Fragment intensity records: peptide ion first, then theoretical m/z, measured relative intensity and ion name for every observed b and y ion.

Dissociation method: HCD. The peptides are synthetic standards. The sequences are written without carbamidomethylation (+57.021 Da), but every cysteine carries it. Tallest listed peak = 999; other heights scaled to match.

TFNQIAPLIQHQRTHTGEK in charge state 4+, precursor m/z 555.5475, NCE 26
147.1128(110) = y1
249.1234(196) = b2
363.1663(44) = b3
491.2249(105) = b4
515.6146(388) = y13 3+
539.2936(348) = y14 3+
547.2785(95) = y9 2+
576.9883(76) = y15 3+
604.3090(126) = b5
611.3078(94) = y10 2+
619.6745(77) = y16 3+
632.3458(53) = b11 2+
657.6888(203) = y17 3+
667.8499(117) = y11 2+
675.3461(46) = b6
724.3918(106) = y12 2+
772.9182(999) = y13 2+
808.4368(371) = y14 2+
864.9788(283) = y15 2+

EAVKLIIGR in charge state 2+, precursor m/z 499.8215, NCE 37
175.1190(118) = y1
201.0870(360) = b2
232.1404(86) = y2
300.1554(33) = b3
345.2245(201) = y3
350.2474(136) = y6 2+
399.7816(19) = y7 2+
428.2504(13) = b4
435.3002(22) = y8 2+
458.3085(568) = y4
541.3344(50) = b5
571.3926(999) = y5
654.4185(10) = b6
699.4875(621) = y6
798.5560(162) = y7
869.5931(21) = y8

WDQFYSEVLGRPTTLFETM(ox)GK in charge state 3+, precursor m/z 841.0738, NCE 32
147.1128(264) = y1
204.1343(675) = y2
302.1135(685) = b2
351.1697(394) = y3
430.1721(766) = b3
452.2173(568) = y4
577.2405(176) = b4
581.2599(247) = y5
648.8345(80) = y11 2+
677.3452(424) = y12 2+
728.3284(254) = y6
733.8872(519) = y13 2+
740.3038(34) = b5
783.4214(410) = y14 2+
841.4124(269) = y7
847.9427(355) = y15 2+
891.4587(998) = y16 2+
942.4601(54) = y8
972.9904(999) = y17 2+
1046.5247(621) = y18 2+
1110.5540(238) = y19 2+
1140.5605(193) = y10
1159.5436(49) = b19 2+
1168.0674(367) = y20 2+
1353.6831(161) = y12
1466.7672(106) = y13
1565.8356(48) = y14

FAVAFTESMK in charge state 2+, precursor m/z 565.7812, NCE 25
147.1128(125) = y1
219.1128(764) = b2
318.1812(293) = b3
365.1853(53) = y3
371.6756(12) = y6 2+
389.2183(98) = b4
456.7284(122) = y8 2+
494.2279(50) = y4
536.2867(18) = b5
595.2756(165) = y5
742.3440(569) = y6
813.3811(948) = y7
912.4495(999) = y8
983.4866(221) = y9

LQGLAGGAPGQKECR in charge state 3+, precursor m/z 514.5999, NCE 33
168.0784(14) = y2 2+
175.1190(33) = y1
242.1499(327) = b2
299.1714(260) = b3
335.1496(170) = y2
360.6765(6) = y5 2+
389.1872(36) = y6 2+
412.2554(7) = b4
437.7136(875) = y7 2+
464.1922(80) = y3
473.2322(102) = y8 2+
501.7429(91) = y9 2+
530.2537(424) = y10 2+
565.7722(526) = y11 2+
592.2872(129) = y4
622.3142(62) = y12 2+
650.8250(335) = y13 2+
714.8542(28) = y14 2+
720.3458(42) = y5
777.3672(145) = y6
874.4200(999) = y7
945.4571(55) = y8
1002.4785(90) = y9
1059.5000(190) = y10
1130.5371(111) = y11

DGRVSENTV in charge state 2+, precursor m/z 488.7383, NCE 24
118.0863(335) = y1
219.1339(421) = y2
333.1768(91) = y3
379.6750(260) = b7 2+
428.2252(170) = b4
430.1989(999) = b8 2+
515.2573(135) = b5
644.2998(417) = b6
758.3428(989) = b7
859.3904(738) = b8

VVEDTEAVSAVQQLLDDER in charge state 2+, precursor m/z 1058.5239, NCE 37
175.1190(370) = y1
199.1441(234) = b2
304.1616(999) = y2
328.1867(68) = b3
419.1885(329) = y3
443.2137(68) = b4
534.2155(134) = y4
544.2613(56) = b5
647.2995(144) = y5
744.3410(78) = b7
760.3835(135) = y6
888.4421(85) = y7
1016.5007(199) = y8
1115.5691(238) = y9
1186.6062(185) = y10
1273.6383(771) = y11
1372.7067(294) = y12
1443.7438(236) = y13
1572.7864(96) = y14
1788.8610(44) = y16

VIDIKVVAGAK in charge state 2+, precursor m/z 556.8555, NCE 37
147.1128(287) = y1
213.1598(398) = b2
218.1499(115) = y2
275.1714(234) = y3
328.1867(760) = b3
336.7238(153) = y7 2+
346.2085(500) = y4
393.2658(283) = y8 2+
441.2708(58) = b4
445.2769(574) = y5
450.7793(285) = y9 2+
507.3213(266) = y10 2+
544.3453(881) = y6
569.3657(55) = b5
668.4341(96) = b6
672.4403(833) = y7
767.5026(10) = b7
785.5244(351) = y8
900.5513(999) = y9
1013.6354(97) = y10